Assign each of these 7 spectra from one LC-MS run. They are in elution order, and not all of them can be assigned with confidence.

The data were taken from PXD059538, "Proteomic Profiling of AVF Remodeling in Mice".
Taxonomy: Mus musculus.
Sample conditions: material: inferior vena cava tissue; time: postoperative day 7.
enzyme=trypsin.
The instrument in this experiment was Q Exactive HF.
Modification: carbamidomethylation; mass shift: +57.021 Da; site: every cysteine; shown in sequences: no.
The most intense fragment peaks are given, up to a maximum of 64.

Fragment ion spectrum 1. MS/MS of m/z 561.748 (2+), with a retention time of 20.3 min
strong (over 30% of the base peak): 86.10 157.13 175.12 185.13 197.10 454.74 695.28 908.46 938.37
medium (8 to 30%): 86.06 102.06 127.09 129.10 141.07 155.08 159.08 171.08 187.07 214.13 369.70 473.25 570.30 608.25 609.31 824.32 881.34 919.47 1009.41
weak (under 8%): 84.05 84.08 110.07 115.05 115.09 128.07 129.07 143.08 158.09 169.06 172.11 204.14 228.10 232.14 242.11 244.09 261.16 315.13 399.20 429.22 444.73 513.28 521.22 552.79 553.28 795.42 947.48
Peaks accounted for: [(175.12, "y1 +R"), (232.14, "y2 +G"), (521.22, "y4 +CE"), (608.25, "y5 +S"), (695.28, "y6 +S"), (824.32, "y7 +E"), (881.34, "y8 +G"), (938.37, "y9 +G"), (1009.41, "y10 +A"), (185.13, "b2 +LA"), (158.09, "y1-NH3"), (214.13, "y2-H2O"), (157.13, "a2"), (115.05, "internal-GG"), (129.07, "internal-AG"), (159.08, "internal-GE-CO"), (169.06, "internal-GE-H2O"), (187.07, "internal-GE"), (244.09, "internal-GGE"), (315.13, "internal-AGGE"), (84.05, "E-H2O immonium"), (86.10, "L/I immonium"), (102.06, "E immonium")]
First choice: LAGGESSCEGR, 99%

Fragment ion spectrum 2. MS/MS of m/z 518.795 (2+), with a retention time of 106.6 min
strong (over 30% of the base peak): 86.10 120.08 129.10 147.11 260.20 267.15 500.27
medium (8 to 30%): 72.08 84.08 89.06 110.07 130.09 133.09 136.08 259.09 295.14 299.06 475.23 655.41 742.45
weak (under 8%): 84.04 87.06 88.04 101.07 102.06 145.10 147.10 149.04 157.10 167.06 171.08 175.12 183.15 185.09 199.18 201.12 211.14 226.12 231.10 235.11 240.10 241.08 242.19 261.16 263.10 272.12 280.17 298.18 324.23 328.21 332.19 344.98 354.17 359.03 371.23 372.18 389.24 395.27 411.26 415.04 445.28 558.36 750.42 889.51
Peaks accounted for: [(147.11, "y1 +K"), (261.16, "y2 +N"), (332.19, "y3 +A"), (445.28, "y4 +L"), (558.36, "y5 +L"), (655.41, "y6 +P"), (328.21, "y6^2+"), (742.45, "y7 +S"), (889.51, "y8 +F"), (295.14, "b2 +FF"), (129.10, "y1-H2O"), (130.09, "y1-NH3"), (267.15, "a2"), (157.10, "internal-SP-CO"), (183.15, "internal-PL-CO"), (185.09, "internal-SP"), (211.14, "internal-PL"), (235.11, "internal-FS"), (280.17, "internal-SPL-H2O"), (298.18, "internal-SPL"), (324.23, "internal-PLL"), (395.27, "internal-PLLA"), (411.26, "internal-SPLL"), (84.08, "K-NH3 immonium"), (86.10, "L/I immonium"), (87.06, "N immonium"), (120.08, "F immonium")]
First choice: FFSPLLANK, 99%

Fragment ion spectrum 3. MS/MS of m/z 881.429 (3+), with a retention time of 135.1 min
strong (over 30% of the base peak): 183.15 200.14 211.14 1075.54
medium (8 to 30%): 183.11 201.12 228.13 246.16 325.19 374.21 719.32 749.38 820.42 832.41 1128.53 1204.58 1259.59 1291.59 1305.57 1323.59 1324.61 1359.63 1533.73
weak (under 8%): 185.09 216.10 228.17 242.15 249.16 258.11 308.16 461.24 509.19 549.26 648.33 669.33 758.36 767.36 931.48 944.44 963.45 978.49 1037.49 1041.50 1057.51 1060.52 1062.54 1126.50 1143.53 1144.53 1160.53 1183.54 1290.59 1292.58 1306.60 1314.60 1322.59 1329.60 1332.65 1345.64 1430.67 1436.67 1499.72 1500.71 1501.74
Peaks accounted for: [(246.16, "y2 +AR"), (549.26, "y5 +TSD"), (648.33, "y6 +V"), (749.38, "y7 +T"), (820.42, "y8 +A"), (978.49, "y10 +SA"), (1075.54, "y11 +P"), (1204.58, "y12 +E"), (1332.65, "y13 +Q"), (216.10, "b2 +SQ"), (758.36, "y15-NH3^2+")]
First choice: SQMEFSISSLSIQEPSAATVTSDAR, 90%

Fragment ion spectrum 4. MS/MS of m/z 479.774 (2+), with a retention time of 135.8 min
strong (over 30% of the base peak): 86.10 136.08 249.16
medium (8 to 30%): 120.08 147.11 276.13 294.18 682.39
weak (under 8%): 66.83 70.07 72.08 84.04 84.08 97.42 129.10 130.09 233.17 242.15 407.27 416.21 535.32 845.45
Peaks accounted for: [(147.11, "y1 +K"), (294.18, "y2 +F"), (407.27, "y3 +L"), (535.32, "y5 +GA"), (682.39, "y6 +F"), (845.45, "y7 +Y"), (129.10, "y1-H2O"), (130.09, "y1-NH3"), (249.16, "a2"), (242.15, "internal-GAL"), (276.13, "internal-FGA"), (84.08, "K-NH3 immonium"), (86.10, "L/I immonium"), (120.08, "F immonium"), (136.08, "Y immonium")]
First choice: LYFGALFK, 99%

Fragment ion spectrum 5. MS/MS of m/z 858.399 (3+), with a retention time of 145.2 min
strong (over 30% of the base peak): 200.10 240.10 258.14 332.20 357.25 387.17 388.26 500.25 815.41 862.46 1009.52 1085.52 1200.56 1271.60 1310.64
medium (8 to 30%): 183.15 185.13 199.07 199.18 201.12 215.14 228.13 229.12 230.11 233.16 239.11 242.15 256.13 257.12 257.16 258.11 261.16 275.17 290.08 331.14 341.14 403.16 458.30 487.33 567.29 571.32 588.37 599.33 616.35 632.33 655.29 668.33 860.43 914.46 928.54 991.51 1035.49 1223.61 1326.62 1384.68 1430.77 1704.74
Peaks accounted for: [(357.25, "y3 +PIK"), (458.30, "y4 +T"), (862.46, "y8"), (1009.52, "y9 +F"), (1223.61, "y11 +DV"), (1310.64, "y12 +S"), (200.10, "b2 +AQ"), (331.14, "b3 +M"), (991.51, "y9-H2O")]
First choice: AQMQEAM[+15.9949]TQEVSDVFSDTTTPIK, 80%; AQM[+15.9949]QEAMTQEVSDVFSDTTTPIK, 10%
The peaks do not settle the modification site.

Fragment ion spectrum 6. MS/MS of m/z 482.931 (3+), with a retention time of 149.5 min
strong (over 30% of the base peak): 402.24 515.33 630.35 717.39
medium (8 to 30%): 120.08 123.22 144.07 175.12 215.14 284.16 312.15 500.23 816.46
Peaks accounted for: [(175.12, "y1 +R"), (402.24, "y3 +NI"), (515.33, "y4 +L"), (630.35, "y5 +D"), (717.39, "y6 +S"), (816.46, "y7 +V"), (312.15, "b3-H2O"), (500.23, "b5-H2O"), (215.14, "internal-TI")]
First choice: DTITSIVSDLNIR, 99%

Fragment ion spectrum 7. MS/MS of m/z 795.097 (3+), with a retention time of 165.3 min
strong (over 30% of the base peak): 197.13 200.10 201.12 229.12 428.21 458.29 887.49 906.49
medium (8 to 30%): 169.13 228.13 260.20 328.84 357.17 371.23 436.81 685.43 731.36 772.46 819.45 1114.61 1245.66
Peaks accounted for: [(260.20, "y2 +LK"), (458.29, "y4 +PT"), (685.43, "y6 +LN"), (772.46, "y7 +S"), (887.49, "y8 +D"), (1114.61, "y10 +VQ"), (1245.66, "y11 +M"), (200.10, "b2 +AQ"), (169.13, "internal-PV-CO"), (197.13, "internal-PV"), (201.12, "internal-TV"), (228.13, "internal-VQ")]
First choice: AQPVVMATVQLMVQDSLNPTLK, 90%